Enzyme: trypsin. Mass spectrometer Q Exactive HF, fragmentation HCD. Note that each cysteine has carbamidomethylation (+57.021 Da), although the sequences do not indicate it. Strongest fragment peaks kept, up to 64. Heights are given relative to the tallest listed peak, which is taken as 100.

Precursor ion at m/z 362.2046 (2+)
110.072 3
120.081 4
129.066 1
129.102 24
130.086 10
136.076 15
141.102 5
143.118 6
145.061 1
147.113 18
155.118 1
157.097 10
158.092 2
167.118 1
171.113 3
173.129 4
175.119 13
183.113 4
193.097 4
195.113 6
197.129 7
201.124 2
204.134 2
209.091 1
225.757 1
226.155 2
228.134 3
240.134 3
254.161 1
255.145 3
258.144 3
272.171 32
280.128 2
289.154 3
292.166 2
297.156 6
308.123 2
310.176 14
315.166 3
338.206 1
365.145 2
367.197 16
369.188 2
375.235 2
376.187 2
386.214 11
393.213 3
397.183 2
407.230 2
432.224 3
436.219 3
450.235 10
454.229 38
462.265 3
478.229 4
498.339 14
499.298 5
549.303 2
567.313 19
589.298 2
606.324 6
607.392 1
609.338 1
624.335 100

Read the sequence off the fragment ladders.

The precursor m/z of 362.2046 at charge 2+ translates to a neutral mass of 722.395 Da.

Series: y; read from: C-terminus; start: water plus a proton (19.018):
y1 147.113: +128.095 = K
y2 310.176: +163.063 = Y
y3 367.197: +57.021 = G
y4 454.229: +87.032 = S
y5 567.313: +113.084 = L/I
y6 624.335: +57.022 = G
From the last y ion to the whole peptide (MH+): 99.07 = V

The match is the peptide VGLSGYK. Its calculated mass is 722.396 Da. The steps do not tell L from I, so the letters chosen there are not shown by the ladders.

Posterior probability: 99%
What each peak is: y1 = 147.11 | y2 = 310.18 | y3 = 367.20 | y4 = 454.23 | y5 = 567.31 | y6 = 624.34 | b2 = 157.10 | y1-NH3 = 130.09 | y2-H2O = 292.17 | y4-H2O = 436.22 | y5-H2O = 549.30 | y6-H2O = 606.32 | a2 = 129.10 | int. GL-CO = 143.12 | int. SG = 145.06 | int. GL = 171.11 | int. LS-CO = 173.13 | int. LS-H2O = 183.11 | int. LS = 201.12 | int. GLS-H2O = 240.13 | int. GLS = 258.14 | int. SGY = 308.12 | int. GLSG = 315.17 | imm. Y = 136.08